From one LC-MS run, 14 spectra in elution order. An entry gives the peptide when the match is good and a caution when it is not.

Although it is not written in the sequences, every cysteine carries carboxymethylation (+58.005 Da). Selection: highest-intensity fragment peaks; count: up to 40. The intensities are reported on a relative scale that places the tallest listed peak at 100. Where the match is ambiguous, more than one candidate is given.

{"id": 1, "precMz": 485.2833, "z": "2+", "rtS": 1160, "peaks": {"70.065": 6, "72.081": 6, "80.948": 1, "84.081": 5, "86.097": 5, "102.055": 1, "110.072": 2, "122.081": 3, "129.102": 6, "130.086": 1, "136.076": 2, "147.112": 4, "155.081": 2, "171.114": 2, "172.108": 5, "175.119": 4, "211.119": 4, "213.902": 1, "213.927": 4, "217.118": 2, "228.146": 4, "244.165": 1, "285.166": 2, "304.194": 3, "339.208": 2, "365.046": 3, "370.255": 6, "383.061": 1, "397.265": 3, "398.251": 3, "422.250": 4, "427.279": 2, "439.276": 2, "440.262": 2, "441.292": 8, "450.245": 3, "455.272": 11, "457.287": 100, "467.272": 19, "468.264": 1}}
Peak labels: no assignments
Best hit: unidentified
Observed mass: 968.552 Da

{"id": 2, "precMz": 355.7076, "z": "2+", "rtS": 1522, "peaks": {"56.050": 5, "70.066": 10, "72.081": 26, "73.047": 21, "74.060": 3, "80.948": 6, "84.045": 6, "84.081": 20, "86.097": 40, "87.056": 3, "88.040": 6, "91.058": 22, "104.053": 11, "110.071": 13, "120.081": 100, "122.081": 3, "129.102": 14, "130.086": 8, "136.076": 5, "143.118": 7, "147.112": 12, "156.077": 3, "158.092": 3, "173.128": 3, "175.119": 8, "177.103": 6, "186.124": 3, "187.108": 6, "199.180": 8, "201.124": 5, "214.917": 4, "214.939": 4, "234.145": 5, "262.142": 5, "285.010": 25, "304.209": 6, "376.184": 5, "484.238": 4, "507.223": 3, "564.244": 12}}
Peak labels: no assignments
Best hit: not identified
Observed mass: 709.401 Da

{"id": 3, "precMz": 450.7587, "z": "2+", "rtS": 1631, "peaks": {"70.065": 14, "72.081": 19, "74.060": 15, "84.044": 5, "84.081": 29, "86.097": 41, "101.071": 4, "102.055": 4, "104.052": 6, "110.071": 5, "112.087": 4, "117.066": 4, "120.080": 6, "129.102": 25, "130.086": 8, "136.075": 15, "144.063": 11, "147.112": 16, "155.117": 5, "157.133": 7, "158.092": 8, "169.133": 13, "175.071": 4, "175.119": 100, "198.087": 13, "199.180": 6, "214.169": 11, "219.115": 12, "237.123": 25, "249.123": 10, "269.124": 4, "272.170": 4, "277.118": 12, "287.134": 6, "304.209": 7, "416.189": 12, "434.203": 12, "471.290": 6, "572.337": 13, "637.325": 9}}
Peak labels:
y_1	147.112
y_5	471.290
y_6	572.337
y_1-H2O	129.102
y_1-NH3	130.086
b_3-H2O	198.087
a_2	117.066
Imm-P	70.065
Imm-V	72.081
Imm-T	74.060
Imm-K-NH3	84.081
Imm-L/I	86.097
Best hit: GSAITGPVAK 75%
Observed mass: 899.503 Da

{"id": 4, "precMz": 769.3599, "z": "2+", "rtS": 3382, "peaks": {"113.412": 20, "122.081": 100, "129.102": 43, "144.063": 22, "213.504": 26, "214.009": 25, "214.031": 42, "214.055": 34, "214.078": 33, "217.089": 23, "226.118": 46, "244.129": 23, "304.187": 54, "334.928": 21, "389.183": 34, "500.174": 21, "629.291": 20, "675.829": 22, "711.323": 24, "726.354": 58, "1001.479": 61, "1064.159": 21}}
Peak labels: no assignments
Best hit: none found
Observed mass: 1536.705 Da

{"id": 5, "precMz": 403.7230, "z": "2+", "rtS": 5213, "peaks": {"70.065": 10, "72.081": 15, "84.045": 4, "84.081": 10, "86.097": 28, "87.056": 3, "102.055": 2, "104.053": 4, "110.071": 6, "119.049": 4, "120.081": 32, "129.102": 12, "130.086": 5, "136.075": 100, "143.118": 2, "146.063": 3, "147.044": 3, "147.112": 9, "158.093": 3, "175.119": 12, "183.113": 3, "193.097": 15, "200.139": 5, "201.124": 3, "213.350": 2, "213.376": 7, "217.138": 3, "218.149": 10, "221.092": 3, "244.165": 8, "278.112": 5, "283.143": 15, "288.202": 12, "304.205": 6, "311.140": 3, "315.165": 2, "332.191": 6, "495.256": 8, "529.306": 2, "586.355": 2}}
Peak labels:
y_1	147.112
y_2	244.165
y_6	586.355
b_2	221.092
b_3	278.112
y_1-H2O	129.102
y_1-NH3	130.086
a_2	193.097
Imm-P	70.065
Imm-K-NH3	84.081
Imm-L/I	86.097
Imm-Y	136.075
Best hit: GYGIATPK 45%
Observed mass: 805.431 Da

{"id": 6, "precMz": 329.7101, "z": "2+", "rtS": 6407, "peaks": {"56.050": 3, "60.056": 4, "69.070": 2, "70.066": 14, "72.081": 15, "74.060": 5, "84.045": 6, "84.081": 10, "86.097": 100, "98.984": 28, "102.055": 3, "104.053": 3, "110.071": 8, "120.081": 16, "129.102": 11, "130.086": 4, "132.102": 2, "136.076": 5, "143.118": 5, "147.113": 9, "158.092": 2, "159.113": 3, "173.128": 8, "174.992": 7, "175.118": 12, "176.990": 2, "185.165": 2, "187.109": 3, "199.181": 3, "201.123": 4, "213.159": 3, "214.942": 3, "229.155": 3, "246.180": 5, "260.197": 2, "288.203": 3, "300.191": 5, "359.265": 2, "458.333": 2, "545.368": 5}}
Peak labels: no assignments
Best hit: unassigned
Observed mass: 657.406 Da

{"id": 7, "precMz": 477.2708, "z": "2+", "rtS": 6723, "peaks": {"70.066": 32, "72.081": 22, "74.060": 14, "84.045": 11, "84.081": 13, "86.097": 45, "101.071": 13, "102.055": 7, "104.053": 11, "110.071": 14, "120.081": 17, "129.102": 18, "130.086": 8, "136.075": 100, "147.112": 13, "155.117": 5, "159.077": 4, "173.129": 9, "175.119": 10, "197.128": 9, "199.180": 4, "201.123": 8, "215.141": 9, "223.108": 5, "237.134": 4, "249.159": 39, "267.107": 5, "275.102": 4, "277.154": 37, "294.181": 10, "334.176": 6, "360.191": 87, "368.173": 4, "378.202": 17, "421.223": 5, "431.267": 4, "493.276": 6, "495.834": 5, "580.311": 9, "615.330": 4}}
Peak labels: no assignments
Best hit: no reliable match
Observed mass: 952.527 Da

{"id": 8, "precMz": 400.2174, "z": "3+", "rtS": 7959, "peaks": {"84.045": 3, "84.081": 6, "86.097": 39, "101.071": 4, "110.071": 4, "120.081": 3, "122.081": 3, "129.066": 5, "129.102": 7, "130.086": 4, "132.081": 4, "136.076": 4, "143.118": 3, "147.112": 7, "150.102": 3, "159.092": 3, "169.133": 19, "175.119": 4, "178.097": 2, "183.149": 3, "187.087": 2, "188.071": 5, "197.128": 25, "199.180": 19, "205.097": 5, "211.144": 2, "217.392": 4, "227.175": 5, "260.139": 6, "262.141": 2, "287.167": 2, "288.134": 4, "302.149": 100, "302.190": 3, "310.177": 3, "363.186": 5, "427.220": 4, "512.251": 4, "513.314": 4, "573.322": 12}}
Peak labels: no assignments
Best hit: no peptide assigned
Observed mass: 1197.630 Da

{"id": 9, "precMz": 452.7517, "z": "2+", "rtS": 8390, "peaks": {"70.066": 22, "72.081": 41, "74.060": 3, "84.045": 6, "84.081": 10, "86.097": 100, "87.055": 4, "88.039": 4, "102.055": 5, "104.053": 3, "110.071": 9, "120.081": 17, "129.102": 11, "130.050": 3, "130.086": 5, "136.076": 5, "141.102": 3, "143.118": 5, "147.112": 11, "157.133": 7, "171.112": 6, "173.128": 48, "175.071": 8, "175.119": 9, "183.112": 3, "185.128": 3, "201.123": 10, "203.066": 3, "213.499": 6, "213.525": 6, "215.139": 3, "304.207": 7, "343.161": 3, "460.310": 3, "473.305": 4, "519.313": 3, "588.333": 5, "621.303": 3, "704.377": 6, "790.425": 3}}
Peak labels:
y_1	147.112
y_4	460.310
y_6	704.377
b_2	201.123
y_1-H2O	129.102
y_1-NH3	130.086
b_2-H2O	183.112
a_2	173.128
TL internal	215.139
Imm-V	72.081
Imm-T	74.060
Imm-E-H2O	84.045
Imm-K-NH3	84.081
Imm-L/I	86.097
Imm-D	88.039
Imm-E	102.055
Best hit: SIEDVTLK 25%
Observed mass: 903.489 Da

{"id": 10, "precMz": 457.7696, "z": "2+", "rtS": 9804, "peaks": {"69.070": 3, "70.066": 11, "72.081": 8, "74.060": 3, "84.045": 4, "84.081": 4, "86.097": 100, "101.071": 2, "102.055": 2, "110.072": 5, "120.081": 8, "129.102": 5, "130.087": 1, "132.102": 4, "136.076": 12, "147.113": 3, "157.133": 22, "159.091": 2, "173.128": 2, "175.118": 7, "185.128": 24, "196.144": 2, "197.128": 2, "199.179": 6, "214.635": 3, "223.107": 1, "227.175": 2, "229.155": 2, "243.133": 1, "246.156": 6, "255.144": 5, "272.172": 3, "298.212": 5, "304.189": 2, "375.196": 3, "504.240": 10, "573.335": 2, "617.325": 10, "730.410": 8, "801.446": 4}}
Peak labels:
y_1	175.118
y_2	246.156
y_3	375.196
y_4	504.240
y_5	617.325
y_6	730.410
y_7	801.446
b_2	185.128
b_3	298.212
a_2	157.133
LL-CO internal	199.179
LL internal	227.175
LE internal	243.133
Imm-E-H2O	84.045
Imm-L/I	86.097
Imm-E	102.055
Best hit: IALLEEAR 90%; or LALLEEAR 5%
Leucine and isoleucine cannot be told apart here.
PTMs: none
Molecular formula: C40H71N11O13
Matched intensity: 70%
Bond coverage: 7 of 7
Observed mass: 913.525 Da

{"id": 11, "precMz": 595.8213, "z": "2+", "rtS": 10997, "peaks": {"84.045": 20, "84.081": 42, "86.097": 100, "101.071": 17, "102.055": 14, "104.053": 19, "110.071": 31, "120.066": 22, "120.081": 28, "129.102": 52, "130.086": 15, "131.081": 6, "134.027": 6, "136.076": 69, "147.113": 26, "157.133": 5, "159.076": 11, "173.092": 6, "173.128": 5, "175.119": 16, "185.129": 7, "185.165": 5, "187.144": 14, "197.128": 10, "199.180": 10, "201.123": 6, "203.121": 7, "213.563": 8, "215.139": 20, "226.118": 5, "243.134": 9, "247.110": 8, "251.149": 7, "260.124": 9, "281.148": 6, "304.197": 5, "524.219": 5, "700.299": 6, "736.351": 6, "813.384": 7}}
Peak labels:
y_1	147.113
y_6	736.351
b_2	243.134
y_1-H2O	129.102
y_1-NH3	130.086
a_1	102.055
a_2	215.139
Imm-E-H2O	84.045
Imm-K-NH3	84.081
Imm-L/I	86.097
Imm-M	104.053
Best hit: ELVIAM[+15.9949]EELK 40%
Observed mass: 1189.628 Da

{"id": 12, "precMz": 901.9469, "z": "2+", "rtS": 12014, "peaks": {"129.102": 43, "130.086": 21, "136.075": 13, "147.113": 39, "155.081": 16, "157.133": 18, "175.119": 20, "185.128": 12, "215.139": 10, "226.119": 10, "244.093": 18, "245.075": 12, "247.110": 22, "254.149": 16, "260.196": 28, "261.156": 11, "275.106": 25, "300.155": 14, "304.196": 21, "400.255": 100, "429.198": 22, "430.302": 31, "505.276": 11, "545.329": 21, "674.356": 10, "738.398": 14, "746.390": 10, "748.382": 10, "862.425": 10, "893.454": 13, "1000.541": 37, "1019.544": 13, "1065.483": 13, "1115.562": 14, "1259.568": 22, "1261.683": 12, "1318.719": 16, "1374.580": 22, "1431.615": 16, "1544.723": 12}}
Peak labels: no assignments
Best hit: unassigned
Observed mass: 1801.879 Da

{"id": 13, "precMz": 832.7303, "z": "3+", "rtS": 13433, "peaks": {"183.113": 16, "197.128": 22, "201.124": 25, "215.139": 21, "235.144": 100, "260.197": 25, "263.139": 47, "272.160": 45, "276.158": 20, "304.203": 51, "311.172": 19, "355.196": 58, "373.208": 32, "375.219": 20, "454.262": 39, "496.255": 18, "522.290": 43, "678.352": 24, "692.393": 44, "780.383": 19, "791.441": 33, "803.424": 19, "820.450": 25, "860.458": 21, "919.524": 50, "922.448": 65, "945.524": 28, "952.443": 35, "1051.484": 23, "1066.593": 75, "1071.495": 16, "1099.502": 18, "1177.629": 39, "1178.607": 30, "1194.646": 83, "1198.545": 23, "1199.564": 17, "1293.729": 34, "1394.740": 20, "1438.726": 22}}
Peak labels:
y_2	260.197
y_8	922.448
y_9	1051.484
y_10	1198.545
b_6	678.352
b_7	791.441
b_8	952.443
b_9	1099.502
Best hit: HVDVLNLCFAQFEPDSAEYIK 90%
PTMs: only the fixed ones
Molecular formula: C113H166N26O36S
Matched intensity: 18%
Bond coverage: 8 of 20
Observed mass: 2495.169 Da
Apparently also in the isolation window: SALTVQFVQGIFVEK, 2+, precursor 833.46. Ions: b_3 272.160, b_4 373.208, y_3 375.219, y_4 522.290, y_6 692.393, y_7 820.450, y_8 919.524, y_10 1194.646

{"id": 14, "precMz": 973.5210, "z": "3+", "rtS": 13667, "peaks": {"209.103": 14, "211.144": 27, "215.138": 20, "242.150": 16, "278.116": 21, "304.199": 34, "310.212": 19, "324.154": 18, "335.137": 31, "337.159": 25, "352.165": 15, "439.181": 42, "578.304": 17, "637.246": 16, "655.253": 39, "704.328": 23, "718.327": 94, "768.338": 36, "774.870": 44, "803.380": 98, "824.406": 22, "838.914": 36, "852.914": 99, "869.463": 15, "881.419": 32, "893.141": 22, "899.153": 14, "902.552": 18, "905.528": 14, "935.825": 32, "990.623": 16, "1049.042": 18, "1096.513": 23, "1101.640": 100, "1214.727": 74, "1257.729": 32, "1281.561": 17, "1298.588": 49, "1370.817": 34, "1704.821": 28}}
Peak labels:
y_12	1370.817
b_2	215.138
Best hit: LTVPDDTAANCLYLNIPSKGHVLLHR 50%
Observed mass: 2917.541 Da

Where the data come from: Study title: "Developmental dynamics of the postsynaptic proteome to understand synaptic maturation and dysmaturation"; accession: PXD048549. Species in the dataset: Callithrix jacchus and Mus musculus. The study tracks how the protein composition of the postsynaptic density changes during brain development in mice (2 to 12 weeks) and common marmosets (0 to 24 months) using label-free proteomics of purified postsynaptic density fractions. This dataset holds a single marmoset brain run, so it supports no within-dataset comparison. Postsynaptic density purified by differential and sucrose gradient centrifugation; reduction, carboxymethylation, desalting, trypsin digestion; nano-LC C18 250 min gradient on Q Exactive HF-X, positive mode, top-10 data-dependent acquisition, label-free quantification. The sample: health: normal; time: adult; extract: postsynaptic density fraction. Proteins were digested with trypsin. Instrument = Q Exactive HF-X; fragmentation = HCD.